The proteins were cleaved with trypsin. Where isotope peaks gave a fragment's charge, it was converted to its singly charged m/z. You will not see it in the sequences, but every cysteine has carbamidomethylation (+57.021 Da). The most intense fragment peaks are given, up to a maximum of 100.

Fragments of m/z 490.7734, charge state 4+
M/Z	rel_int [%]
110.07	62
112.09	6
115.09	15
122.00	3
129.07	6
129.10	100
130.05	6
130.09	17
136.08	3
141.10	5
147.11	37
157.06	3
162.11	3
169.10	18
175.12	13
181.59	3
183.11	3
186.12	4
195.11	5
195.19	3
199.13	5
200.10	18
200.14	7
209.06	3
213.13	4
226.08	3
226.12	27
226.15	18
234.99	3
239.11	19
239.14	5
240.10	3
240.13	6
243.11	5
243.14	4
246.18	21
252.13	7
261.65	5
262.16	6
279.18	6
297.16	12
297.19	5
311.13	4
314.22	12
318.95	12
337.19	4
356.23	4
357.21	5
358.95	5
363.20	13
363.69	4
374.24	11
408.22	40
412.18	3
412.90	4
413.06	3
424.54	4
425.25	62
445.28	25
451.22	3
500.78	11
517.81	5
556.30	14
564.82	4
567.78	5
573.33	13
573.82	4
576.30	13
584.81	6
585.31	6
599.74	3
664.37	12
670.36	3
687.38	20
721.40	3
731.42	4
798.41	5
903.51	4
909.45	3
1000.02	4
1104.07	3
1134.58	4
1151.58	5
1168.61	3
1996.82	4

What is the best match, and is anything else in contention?
KPAQPAAKPQQQNQAQVK (0.99)

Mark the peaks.
129.10 = y1-18; 425.25 = b4; 408.22 = y7^2; 147.11 = y1; 226.12 = internal QP; 445.28 = y4; 246.18 = y2; 687.38 = y6; 226.15 = b2; 169.10 = internal PA; 200.10 = internal AQ; 130.09 = y1-17; 556.30 = y5-17; 573.33 = y5; 576.30 = y10-17^2; 297.16 = internal PAQ; 664.37 = b7; 374.24 = y3; 500.78 = b10-17^2; 200.14 = internal AK; 279.18 = b3-18; 240.13 = internal PAA; 584.81 = y10^2; 297.19 = b3; 357.21 = y3-17; 1151.58 = y10-17; 261.65 = b5^2; 141.10 = internal PA-28; 243.11 = internal QN; 798.41 = y7-17; 213.13 = b4^2; 356.23 = y3-18; 564.82 = b11-17^2; 1168.61 = y10; 670.36 = y6-17

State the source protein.
Hrp65 protein (LOC118265462, A0A9R0CYV3, Spodoptera frugiperda), residues 63 to 80; the same sequence is also encoded elsewhere (other genes: 1).

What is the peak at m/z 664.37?
That peak, m/z 664.37, is b7: the first 7 residues (KPAQPAA), charge 1+.

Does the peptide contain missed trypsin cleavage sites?
None present.

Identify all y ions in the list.
y1, y2, y3, y4, y5, y6, y7 and y10.